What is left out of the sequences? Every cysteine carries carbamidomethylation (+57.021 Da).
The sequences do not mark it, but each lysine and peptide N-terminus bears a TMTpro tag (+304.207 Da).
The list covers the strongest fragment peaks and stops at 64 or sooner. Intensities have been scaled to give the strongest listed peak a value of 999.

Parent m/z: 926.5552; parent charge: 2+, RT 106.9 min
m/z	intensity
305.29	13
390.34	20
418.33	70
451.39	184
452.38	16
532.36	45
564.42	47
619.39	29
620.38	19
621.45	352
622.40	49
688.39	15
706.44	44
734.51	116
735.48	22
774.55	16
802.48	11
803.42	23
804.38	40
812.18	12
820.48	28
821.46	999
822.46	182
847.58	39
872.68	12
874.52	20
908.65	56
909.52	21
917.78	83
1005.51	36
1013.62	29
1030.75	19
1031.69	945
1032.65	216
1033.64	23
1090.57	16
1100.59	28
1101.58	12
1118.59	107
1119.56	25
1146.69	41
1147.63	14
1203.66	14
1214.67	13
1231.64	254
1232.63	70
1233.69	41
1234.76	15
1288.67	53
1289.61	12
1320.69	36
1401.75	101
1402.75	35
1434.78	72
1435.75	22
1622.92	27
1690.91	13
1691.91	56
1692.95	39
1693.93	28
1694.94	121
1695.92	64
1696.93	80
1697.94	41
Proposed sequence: LNSSDPSLIGLK
Conf.: 99%
PTMs: only the fixed ones; Elemental formula: C70[13C]14H144N16[15N]4O25; Intensity explained: 85%; Cleavages seen: 10 of 11; Protein match: Probable ATP-dependent RNA helicase DDX20 (DDX20, Q9UHI6); Observed mass: 1851.096 Da
Marked peaks:
305.29	13	n/a
390.34	20	a1
418.33	70	b1
451.39	184	y1
452.38	16	y1 13C
532.36	45	b2
564.42	47	y2
619.39	29	b3
620.38	19	n/a
621.45	352	y3
622.40	49	y3 13C
688.39	15	b4-H2O
706.44	44	b4
734.51	116	y4
735.48	22	y4 13C
774.55	16	n/a
802.48	11	n/a
803.42	23	b5-H2O
804.38	40	b5-NH3
812.18	12	n/a
820.48	28	n/a
821.46	999	b5
822.46	182	b5 13C
847.58	39	y5
872.68	12	n/a
874.52	20	n/a
908.65	56	n/a
909.52	21	n/a
917.78	83	prec-H2O++
1005.51	36	b7
1013.62	29	y7-H2O
1030.75	19	n/a
1031.69	945	y7
1032.65	216	y7 13C
1033.64	23	n/a
1090.57	16	n/a
1100.59	28	b8-H2O
1101.58	12	n/a
1118.59	107	b8
1119.56	25	b8 13C
1146.69	41	y8
1147.63	14	y8 13C
1203.66	14	n/a
1214.67	13	b9-NH3
1231.64	254	b9
1232.63	70	b9 13C
1233.69	41	n/a
1234.76	15	n/a
1288.67	53	b10
1289.61	12	b10 13C
1320.69	36	y10
1401.75	101	b11
1402.75	35	b11 13C
1434.78	72	y11
1435.75	22	y11 13C
1622.92	27	n/a
1690.91	13	n/a
1691.91	56	n/a
1692.95	39	n/a
1693.93	28	n/a
1694.94	121	n/a
1695.92	64	n/a
1696.93	80	n/a
1697.94	41	n/a

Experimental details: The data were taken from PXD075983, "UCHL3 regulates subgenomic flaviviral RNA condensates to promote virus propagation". In terms of species, the sample is from Homo sapiens. The study asks which host proteins associate with Zika virus subgenomic flaviviral RNA (sfRNA) during infection. HEK293 cells expressing a BoxB-tagged sfRNA or a control RNA motif together with the BASU biotin ligase were infected with Zika virus or mock-infected, and biotinylated proteins were captured on streptavidin and quantified by isobaric-labelled LC-MS/MS. Biotin-labelled proteins captured on streptavidin magnetic beads, eluted by boiling, digested, TMT labelled, peptides fractionated; LC-MS/MS on Q Exactive Orbitrap. Sample details: strain: HEK293; material: streptavidin pulldown of cell lysate; extract: biotinylated proteins (BASU proximity labelling, streptavidin enrichment); mixed conditions: ZIKV sfRNA-BoxB or control RNA motif, Zika virus or mock infection. Proteolysis: trypsin. Instrument and fragmentation method: Q Exactive HF, CID. MS2 resolution: low (0.5 m/z tolerance).